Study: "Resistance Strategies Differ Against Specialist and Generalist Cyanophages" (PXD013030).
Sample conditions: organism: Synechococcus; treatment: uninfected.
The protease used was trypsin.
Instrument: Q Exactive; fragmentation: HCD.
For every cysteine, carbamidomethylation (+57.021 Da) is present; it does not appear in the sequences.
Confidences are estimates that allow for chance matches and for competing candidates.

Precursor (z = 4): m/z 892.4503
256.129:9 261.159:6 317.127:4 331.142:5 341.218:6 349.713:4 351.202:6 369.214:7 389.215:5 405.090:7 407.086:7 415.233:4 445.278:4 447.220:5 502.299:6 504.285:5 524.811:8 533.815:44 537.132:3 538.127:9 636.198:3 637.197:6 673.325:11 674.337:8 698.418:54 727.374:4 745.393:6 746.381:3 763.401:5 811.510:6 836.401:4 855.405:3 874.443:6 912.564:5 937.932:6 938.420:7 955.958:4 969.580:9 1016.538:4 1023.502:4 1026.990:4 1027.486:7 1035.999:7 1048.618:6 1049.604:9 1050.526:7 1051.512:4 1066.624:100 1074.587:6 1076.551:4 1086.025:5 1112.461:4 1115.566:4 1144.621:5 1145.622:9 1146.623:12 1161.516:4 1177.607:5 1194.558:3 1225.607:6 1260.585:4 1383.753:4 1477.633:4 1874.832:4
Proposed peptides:
- IFTAASTAFGDDPN(deam)THIDPVVCGLPGTLPVLNQK	45%
- IFTAASTAFGDDPNTHIDPVVCGLPGTLPVLNQK with an M+1 precursor	10%
Matched peaks (best match): 256.129 -> internal-PGT; 261.159 -> b2+; 317.127 -> internal-VCG; 331.142 -> internal-CGL; 349.713 -> y6++; 369.214 -> internal-LPGT; 389.215 -> y3+; 415.233 -> b4-H2O+; 502.299 -> y4+; 504.285 -> b5+; 524.811 -> y10-H2O++; 533.815 -> y10++; 698.418 -> y6+; 745.393 -> b8-H2O+; 763.401 -> b8+; 811.510 -> y7+; 912.564 -> y8+; 938.420 -> b18++; 969.580 -> y9+; 1027.486 -> b20-H2O++; 1048.618 -> y10-H2O+; 1049.604 -> y10-NH3+; 1066.624 -> y10+; 1086.025 -> b21++; 1194.558 -> b23++